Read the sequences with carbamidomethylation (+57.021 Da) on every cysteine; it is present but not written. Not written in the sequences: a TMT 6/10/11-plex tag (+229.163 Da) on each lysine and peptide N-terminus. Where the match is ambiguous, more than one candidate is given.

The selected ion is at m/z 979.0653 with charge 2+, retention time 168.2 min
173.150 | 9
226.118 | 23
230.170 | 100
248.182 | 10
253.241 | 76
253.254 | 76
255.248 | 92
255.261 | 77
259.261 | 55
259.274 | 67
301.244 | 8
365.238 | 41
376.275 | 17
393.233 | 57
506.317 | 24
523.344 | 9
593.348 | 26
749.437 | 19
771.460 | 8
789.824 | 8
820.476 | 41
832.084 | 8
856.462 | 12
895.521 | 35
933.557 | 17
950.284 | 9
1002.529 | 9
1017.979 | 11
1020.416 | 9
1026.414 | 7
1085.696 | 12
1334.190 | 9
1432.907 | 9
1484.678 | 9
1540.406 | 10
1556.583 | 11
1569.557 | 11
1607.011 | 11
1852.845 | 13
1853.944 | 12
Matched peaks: 376.275 [y1 +K], 523.344 [y2 +F], 895.521 [y5 +PQF], 393.233 [b1 +Y], 506.317 [b2 +I], 593.348 [b3 +S], 749.437 [b5 +VG], 820.476 [b6 +A], 933.557 [b7 +L], 365.238 [a1], 230.170 [whole tag]
Interpretation: YISVGALEPQFFK
Probability: 0.99
PTMs: only the fixed ones
Precursor error: +1.7 ppm
From protein: Alpha-methylacyl-CoA racemase (MGAL_10B032004, A0A8B6HEJ4)

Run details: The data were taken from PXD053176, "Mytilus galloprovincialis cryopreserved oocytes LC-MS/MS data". The sample is from Mytilus galloprovincialis. Sample details: material: oocytes; multiplexed conditions: seawater control, DMSO 1.5 M, ethylene glycol 1.5 M, each cryoprotectant with flash freezing or monitored slow freezing; fraction: 7. Digestion of the proteins employed trypsin. The instrument in this experiment was LTQ Orbitrap Elite.